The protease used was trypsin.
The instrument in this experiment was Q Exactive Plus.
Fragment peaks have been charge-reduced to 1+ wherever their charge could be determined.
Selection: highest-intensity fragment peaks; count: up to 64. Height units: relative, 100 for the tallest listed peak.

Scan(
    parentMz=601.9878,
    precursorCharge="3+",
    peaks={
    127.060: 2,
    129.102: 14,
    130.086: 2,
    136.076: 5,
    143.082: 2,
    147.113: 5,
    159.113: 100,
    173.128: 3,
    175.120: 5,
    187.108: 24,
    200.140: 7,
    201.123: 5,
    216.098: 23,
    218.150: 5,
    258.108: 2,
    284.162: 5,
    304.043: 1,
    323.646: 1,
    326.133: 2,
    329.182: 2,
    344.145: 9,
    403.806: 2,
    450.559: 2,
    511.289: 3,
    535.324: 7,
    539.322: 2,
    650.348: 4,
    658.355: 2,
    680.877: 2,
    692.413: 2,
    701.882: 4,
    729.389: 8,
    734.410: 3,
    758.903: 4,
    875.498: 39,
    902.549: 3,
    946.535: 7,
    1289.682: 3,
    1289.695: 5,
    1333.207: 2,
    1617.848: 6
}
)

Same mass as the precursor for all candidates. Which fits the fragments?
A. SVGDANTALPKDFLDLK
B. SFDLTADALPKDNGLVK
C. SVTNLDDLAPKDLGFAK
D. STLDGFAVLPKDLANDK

C
Number of matched b and y ions: 3 for A, 1 for B, 11 for C and 1 for D.

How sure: 99%
Assigned peaks: {"y1-H2O": 129.102, "y1-NH3": 130.086, "y1": 147.113, "a2": 159.113, "b2": 187.108, "y2-H2O": 200.140, "y2-NH3": 201.123, "internal TN": 216.098, "y2": 218.150, "internal TNL": 329.182, "internal LDD": 344.145, "internal PKDLG": 511.289, "y5": 535.324, "y6": 650.348, "internal PKDLGF": 658.355, "y13²⁺": 701.882, "y14²⁺": 758.903, "y8": 875.498, "y9": 946.535, "y12": 1289.682, "y15": 1617.848}